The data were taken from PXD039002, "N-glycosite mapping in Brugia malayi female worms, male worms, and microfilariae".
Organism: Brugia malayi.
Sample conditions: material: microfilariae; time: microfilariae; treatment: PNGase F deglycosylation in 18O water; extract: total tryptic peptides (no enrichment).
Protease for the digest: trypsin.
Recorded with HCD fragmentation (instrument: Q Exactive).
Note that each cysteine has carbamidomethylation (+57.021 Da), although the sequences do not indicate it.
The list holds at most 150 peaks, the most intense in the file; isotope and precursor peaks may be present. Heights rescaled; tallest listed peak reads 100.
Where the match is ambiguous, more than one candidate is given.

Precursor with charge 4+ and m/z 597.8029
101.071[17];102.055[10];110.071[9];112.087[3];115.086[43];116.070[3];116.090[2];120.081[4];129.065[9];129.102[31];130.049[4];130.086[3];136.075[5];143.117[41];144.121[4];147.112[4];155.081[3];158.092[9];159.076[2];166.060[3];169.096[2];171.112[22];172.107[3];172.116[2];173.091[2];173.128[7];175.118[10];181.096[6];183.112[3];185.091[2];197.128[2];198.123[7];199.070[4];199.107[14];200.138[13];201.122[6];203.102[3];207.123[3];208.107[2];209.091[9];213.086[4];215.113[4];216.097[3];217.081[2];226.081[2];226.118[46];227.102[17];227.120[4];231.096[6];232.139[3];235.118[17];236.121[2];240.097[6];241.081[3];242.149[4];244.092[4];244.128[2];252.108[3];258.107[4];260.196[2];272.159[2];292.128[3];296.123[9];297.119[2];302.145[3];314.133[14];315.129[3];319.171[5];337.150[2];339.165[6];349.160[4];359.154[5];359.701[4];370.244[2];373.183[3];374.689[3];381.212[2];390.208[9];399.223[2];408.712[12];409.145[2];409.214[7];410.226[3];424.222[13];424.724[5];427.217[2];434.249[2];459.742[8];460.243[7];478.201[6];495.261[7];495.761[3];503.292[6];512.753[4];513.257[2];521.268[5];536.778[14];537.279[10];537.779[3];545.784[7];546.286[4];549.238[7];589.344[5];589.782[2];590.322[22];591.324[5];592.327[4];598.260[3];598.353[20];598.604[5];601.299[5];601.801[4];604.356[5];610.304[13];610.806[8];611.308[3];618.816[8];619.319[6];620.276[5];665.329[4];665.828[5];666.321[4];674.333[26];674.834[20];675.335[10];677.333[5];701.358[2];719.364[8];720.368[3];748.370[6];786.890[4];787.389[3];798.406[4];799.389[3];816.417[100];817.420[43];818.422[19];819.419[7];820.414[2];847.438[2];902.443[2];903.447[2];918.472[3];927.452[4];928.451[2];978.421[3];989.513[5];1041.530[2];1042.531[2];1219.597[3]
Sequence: AVAKPHNEAATEQPQPESLASGR (0.99)
Mods: none
Share of listed intensity explained: 80%
From protein: BMA-ATTF-2, isoform c (Bma-attf-2, A0A1P6BX45)
Precursor neutral mass: 2387.182 Da
Order not shown by the fragments: A1-V2, P5-H6, P14-Q15
Assigned peaks: [(816.417, "y8"), (226.118, "internal QP"), (817.420, "y8 isotope"), (143.117, "a2"), (674.333, "b13++"), (590.322, "y6"), (171.112, "b2"), (674.834, "b13++ isotope"), (818.422, "y8 2nd isotope"), (235.118, "internal PH"), (101.071, "imm Q"), (227.102, "internal PE"), (536.778, "b11-H2O++"), (314.133, "internal PES"), (199.107, "internal PE-CO"), (200.138, "internal AK"), (610.304, "b12++"), (424.222, "b8++"), (408.712, "y8++"), (537.279, "b11-H2O++ isotope"), (675.335, "b13++ 2nd isotope"), (102.055, "imm E"), (175.118, "y1"), (296.123, "internal PES-H2O"), (390.208, "y4"), (110.071, "imm H"), (158.092, "y1-NH3"), (209.091, "internal PE-H2O"), (459.742, "b9++"), (719.364, "y7"), (610.806, "b12++ isotope"), (819.419, "y8 3rd isotope"), (549.238, "internal PHNEA"), (545.784, "b11++"), (198.123, "internal QP-CO"), (173.128, "internal SL-CO"), (495.261, "b10++"), (460.243, "b9++ isotope"), (409.214, "y8++ isotope"), (201.122, "internal SL"), (478.201, "internal PHNE"), (503.292, "y5"), (240.097, "internal EQ-H2O"), (231.096, "internal TE"), (591.324, "y6 isotope"), (521.268, "y10++"), (989.513, "b10"), (604.356, "b6"), (319.171, "y3"), (620.276, "internal PHNEAA"), (359.154, "internal TEQ"), (424.724, "b8++ isotope"), (601.299, "b12-H2O++"), (665.828, "b13-H2O++ isotope"), (242.149, "b3"), (546.286, "b11++ isotope"), (512.753, "y10-NH3++"), (227.120, "internal QP isotope"), (665.329, "b13-H2O++"), (258.107, "internal EQ"), (215.113, "y2-NH3"), (349.160, "internal PHN"), (798.406, "y8-H2O"), (601.801, "b12-H2O++ isotope"), (786.890, "b15++"), (244.092, "internal NE"), (359.701, "b7++"), (592.327, "y6 2nd isotope"), (213.086, "internal TE-H2O"), (199.070, "internal ES-H2O"), (927.452, "y9-NH3"), (144.121, "a2 isotope"), (203.102, "internal TE-CO"), (720.368, "y7 isotope"), (207.123, "internal PH-CO"), (918.472, "b9"), (112.087, "imm R-NH3"), (155.081, "internal AT-H2O"), (373.183, "y4-NH3"), (252.108, "internal HN"), (799.389, "y8-NH3"), (495.761, "b10++ isotope"), (315.129, "internal NEA"), (537.779, "b11-H2O++ 2nd isotope"), (183.112, "internal SL-H2O"), (232.139, "y2"), (787.389, "b15++ isotope"), (1219.597, "b12"), (611.308, "b12++ 2nd isotope"), (302.145, "y3-NH3"), (216.097, "internal ASG"), (272.159, "internal SLA"), (244.128, "internal AAT"), (236.121, "internal PH isotope"), (928.451, "y9-NH3 isotope"), (297.119, "internal NEA-H2O"), (701.358, "y7-H2O"), (1042.531, "y10 isotope"), (226.081, "internal NE-H2O"), (434.249, "internal AKPH"), (427.217, "internal PESL"), (217.081, "internal ES"), (847.438, "b8"), (172.116, "b2 isotope"), (513.257, "y10-NH3++ isotope"), (370.244, "b4"), (159.076, "internal AS"), (173.091, "internal AT"), (1041.530, "y10")]